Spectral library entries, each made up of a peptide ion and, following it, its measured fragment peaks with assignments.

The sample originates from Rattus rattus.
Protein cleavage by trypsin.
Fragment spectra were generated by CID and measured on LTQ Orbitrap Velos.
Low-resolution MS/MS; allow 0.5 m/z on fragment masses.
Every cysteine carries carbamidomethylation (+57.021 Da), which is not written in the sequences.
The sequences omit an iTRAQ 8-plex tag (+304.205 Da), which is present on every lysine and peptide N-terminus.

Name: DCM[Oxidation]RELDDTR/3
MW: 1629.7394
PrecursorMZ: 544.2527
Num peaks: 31
175.16 16
232.25 18
258.29 14
259.27 17
276.49 889 y2
277.29 54
391.29 30 y3
419.59 12
420.37 94 b1
421.35 14 b1 13C
494.79 13
506.52 12
508.56 13
574.55 38
588.79 51
589.56 22
606.59 53 y9++
620.84 53 b7++
621.45 29
622.05 10
646.56 761
647.41 62
669.22 23
670.08 23
678.60 999 b8++
679.42 117
872.45 31
873.44 13
936.44 22
937.46 11
987.43 11
Confidence in the match: firm, 99%

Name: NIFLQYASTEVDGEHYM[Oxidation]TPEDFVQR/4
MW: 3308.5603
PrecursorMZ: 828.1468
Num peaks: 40
396.93 83
532.31 222 b2 or y4-NH3
542.49 547 y13+++ or b6++
549.33 75 y4
578.01 283 b7++
612.63 78
679.48 242 b3
680.47 87 b3 13C
727.77 213
785.92 93
792.49 182 b4
870.70 293 y14++
871.49 80
890.51 145 y7
891.52 73 y7 13C
911.25 164
919.98 245 y15++
920.66 999 b5
921.64 222 b5 13C
975.82 127
984.81 255 y16++
985.54 96
1035.39 189 y17++
1051.89 84
1060.82 407
1061.63 223
1069.80 172
1078.86 289 y18++
1079.49 121
1083.68 93 b6
1087.65 76
1096.39 120
1105.38 81
1114.48 100 y19++
1154.68 93 b7
1155.69 71 b7 13C
1178.20 90
1186.90 88
1195.82 80 y20++
1210.90 115 b18++
Confidence in the match: firm, 99%